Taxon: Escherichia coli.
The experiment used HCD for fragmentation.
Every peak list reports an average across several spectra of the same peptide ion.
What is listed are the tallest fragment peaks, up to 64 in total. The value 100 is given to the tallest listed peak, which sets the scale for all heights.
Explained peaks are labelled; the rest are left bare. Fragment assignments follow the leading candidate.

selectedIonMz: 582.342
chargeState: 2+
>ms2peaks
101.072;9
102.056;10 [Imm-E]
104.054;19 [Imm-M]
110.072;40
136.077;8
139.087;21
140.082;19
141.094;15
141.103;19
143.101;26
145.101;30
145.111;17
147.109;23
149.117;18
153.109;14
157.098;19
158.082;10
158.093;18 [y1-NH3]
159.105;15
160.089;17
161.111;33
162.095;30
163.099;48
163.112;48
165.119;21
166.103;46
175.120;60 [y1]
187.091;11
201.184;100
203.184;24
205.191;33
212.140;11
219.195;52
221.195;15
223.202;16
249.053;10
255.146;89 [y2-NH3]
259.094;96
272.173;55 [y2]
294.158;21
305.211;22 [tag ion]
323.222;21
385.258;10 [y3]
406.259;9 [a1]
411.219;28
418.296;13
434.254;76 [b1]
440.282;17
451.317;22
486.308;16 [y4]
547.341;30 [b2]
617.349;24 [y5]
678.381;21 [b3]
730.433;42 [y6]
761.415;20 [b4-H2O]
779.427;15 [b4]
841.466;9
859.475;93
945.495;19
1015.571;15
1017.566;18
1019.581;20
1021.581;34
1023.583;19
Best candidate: [iTRAQ8plex]-EIMTLPR
ID confidence: 99%
Chemical formula: C44[13C]7H90N13[15N]O14S
Calculated monoisotopic mass: 1162.6687 Da